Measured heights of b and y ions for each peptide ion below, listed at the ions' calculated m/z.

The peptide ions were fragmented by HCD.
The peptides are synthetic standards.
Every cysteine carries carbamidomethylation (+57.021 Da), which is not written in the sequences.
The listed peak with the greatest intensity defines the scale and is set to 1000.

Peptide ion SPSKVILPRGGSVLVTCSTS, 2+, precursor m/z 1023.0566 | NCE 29
mz 185.092 intensity 160 "b(2)+"
mz 207.098 intensity 90 "y(2)+"
mz 272.124 intensity 100 "b(3)+"
mz 400.219 intensity 490 "b(4)+"
mz 454.160 intensity 160 "y(4)+"
mz 499.287 intensity 770 "b(5)+"
mz 555.208 intensity 300 "y(5)+"
mz 612.372 intensity 500 "b(6)+"
mz 639.880 intensity 130 "b(13)++"
mz 696.422 intensity 300 "b(14)++"
mz 725.456 intensity 560 "b(7)+"
mz 745.956 intensity 540 "b(15)++"
mz 796.480 intensity 370 "b(16)++"
mz 822.508 intensity 80 "b(8)+"
mz 876.495 intensity 290 "b(17)++"
mz 920.011 intensity 190 "b(18)++"
mz 970.535 intensity 430 "b(19)++"
mz 1223.605 intensity 120 "y(12)+"
mz 1278.753 intensity 210 "b(13)+"
mz 1320.658 intensity 1000 "y(13)+"
mz 1391.837 intensity 240 "b(14)+"
mz 1433.742 intensity 510 "y(14)+"
mz 1490.905 intensity 610 "b(15)+"
mz 1546.826 intensity 480 "y(15)+"
mz 1591.953 intensity 150 "b(16)+"
mz 1645.894 intensity 270 "y(16)+"

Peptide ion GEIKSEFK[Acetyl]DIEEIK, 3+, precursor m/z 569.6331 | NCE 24
mz 147.113 intensity 100 "y(1)+"
mz 187.071 intensity 240 "b(2)+"
mz 260.197 intensity 110 "y(2)+"
mz 300.155 intensity 40 "b(3)+"
mz 316.187 intensity 40 "y(5)++"
mz 373.700 intensity 20 "y(6)++"
mz 389.239 intensity 20 "y(3)+"
mz 428.250 intensity 30 "b(4)+"
mz 458.753 intensity 210 "y(7)++"
mz 481.253 intensity 120 "b(8)++"
mz 515.282 intensity 20 "b(5)+"
mz 518.282 intensity 290 "y(4)+"
mz 532.287 intensity 130 "y(8)++"
mz 538.767 intensity 110 "b(9)++"
mz 595.309 intensity 10 "b(10)++"
mz 631.366 intensity 240 "y(5)+"
mz 640.324 intensity 10 "y(10)++"
mz 644.325 intensity 180 "b(6)+"
mz 659.830 intensity 20 "b(11)++"
mz 704.372 intensity 370 "y(11)++"
mz 724.351 intensity 10 "b(12)++"
mz 746.393 intensity 1000 "y(6)+"
mz 760.914 intensity 930 "y(12)++"
mz 791.393 intensity 180 "b(7)+"
mz 916.499 intensity 150 "y(7)+"
mz 961.499 intensity 40 "b(8)+"
mz 1076.526 intensity 140 "b(9)+"
mz 1279.642 intensity 50 "y(10)+"

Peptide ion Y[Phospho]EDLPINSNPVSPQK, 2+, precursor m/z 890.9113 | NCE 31
mz 147.113 intensity 50 "y(1)+"
mz 372.224 intensity 270 "y(3)+"
mz 373.080 intensity 500 "b(2)+"
mz 459.256 intensity 230 "y(4)+"
mz 488.106 intensity 420 "b(3)+"
mz 590.820 intensity 190 "y(11)++"
mz 601.191 intensity 30 "b(4)+"
mz 655.377 intensity 270 "y(6)+"
mz 769.420 intensity 90 "y(7)+"
mz 856.452 intensity 130 "y(8)+"
mz 970.495 intensity 250 "y(9)+"
mz 1083.579 intensity 50 "y(10)+"
mz 1180.632 intensity 1000 "y(11)+"

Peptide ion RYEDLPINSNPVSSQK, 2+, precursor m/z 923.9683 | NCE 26
mz 449.235 intensity 333 "y(4)+"
mz 564.241 intensity 1000 "b(4)+"
mz 645.357 intensity 667 "y(6)+"
mz 677.325 intensity 667 "b(5)+"
mz 1170.611 intensity 333 "y(11)+"
mz 1202.580 intensity 667 "b(10)+"
mz 1283.695 intensity 667 "y(12)+"

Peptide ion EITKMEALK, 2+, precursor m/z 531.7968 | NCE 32
mz 147.113 intensity 860 "y(1)+"
mz 243.134 intensity 210 "b(2)+"
mz 260.197 intensity 190 "y(2)+"
mz 331.234 intensity 200 "y(3)+"
mz 344.182 intensity 30 "b(3)+"
mz 360.210 intensity 90 "y(6)++"
mz 410.733 intensity 420 "y(7)++"
mz 460.277 intensity 160 "y(4)+"
mz 467.276 intensity 170 "y(8)++"
mz 472.277 intensity 30 "b(4)+"
mz 591.317 intensity 630 "y(5)+"
mz 603.317 intensity 40 "b(5)+"
mz 719.412 intensity 320 "y(6)+"
mz 732.360 intensity 50 "b(6)+"
mz 803.397 intensity 110 "b(7)+"
mz 820.460 intensity 1000 "y(7)+"
mz 916.481 intensity 60 "b(8)+"
mz 933.544 intensity 20 "y(8)+"

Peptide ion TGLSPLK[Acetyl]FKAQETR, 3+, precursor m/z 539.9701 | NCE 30
mz 159.076 intensity 140 "b(2)+"
mz 175.119 intensity 20 "y(1)+"
mz 272.160 intensity 100 "b(3)+"
mz 276.167 intensity 120 "y(2)+"
mz 359.193 intensity 60 "b(4)+"
mz 405.209 intensity 10 "y(3)+"
mz 440.238 intensity 20 "y(7)++"
mz 525.291 intensity 120 "y(8)++"
mz 533.268 intensity 30 "y(4)+"
mz 581.833 intensity 130 "y(9)++"
mz 604.305 intensity 100 "y(5)+"
mz 630.359 intensity 1000 "y(10)++"
mz 673.875 intensity 940 "y(11)++"
mz 730.417 intensity 200 "y(12)++"
mz 732.400 intensity 90 "y(6)+"
mz 758.928 intensity 230 "y(13)++"
mz 879.468 intensity 150 "y(7)+"
mz 1049.574 intensity 80 "y(8)+"
mz 1162.658 intensity 30 "y(9)+"
mz 1259.711 intensity 10 "y(10)+"

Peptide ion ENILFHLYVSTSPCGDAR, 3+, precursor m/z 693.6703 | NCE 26
mz 175.119 intensity 45 "y(1)+"
mz 244.093 intensity 106 "b(2)+"
mz 246.156 intensity 121 "y(2)+"
mz 338.148 intensity 606 "y(6)++"
mz 357.177 intensity 91 "b(3)+"
mz 381.664 intensity 151 "y(7)++"
mz 418.204 intensity 61 "y(4)+"
mz 432.187 intensity 15 "y(8)++"
mz 515.771 intensity 30 "b(8)++"
mz 565.306 intensity 76 "b(9)++"
mz 578.235 intensity 91 "y(5)+"
mz 675.288 intensity 1000 "y(6)+"
mz 731.841 intensity 30 "y(13)++"
mz 762.320 intensity 258 "y(7)+"
mz 861.917 intensity 61 "y(15)++"
mz 863.368 intensity 136 "y(8)+"
mz 867.472 intensity 61 "b(7)+"
mz 918.459 intensity 121 "y(16)++"
mz 950.400 intensity 197 "y(9)+"
mz 975.481 intensity 15 "y(17)++"
mz 1030.536 intensity 136 "b(8)+"
mz 1049.468 intensity 45 "y(10)+"
mz 1129.604 intensity 121 "b(9)+"
mz 1216.636 intensity 15 "b(10)+"

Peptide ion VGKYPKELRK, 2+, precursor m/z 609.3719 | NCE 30
mz 147.113 intensity 80 "y(1)+"
mz 285.192 intensity 170 "b(3)+"
mz 385.748 intensity 60 "y(6)++"
mz 416.298 intensity 140 "y(3)+"
mz 448.255 intensity 610 "b(4)+"
mz 467.279 intensity 150 "y(7)++"
mz 531.327 intensity 120 "y(8)++"
mz 559.838 intensity 190 "y(9)++"
mz 770.488 intensity 1000 "y(6)+"
mz 933.552 intensity 280 "y(7)+"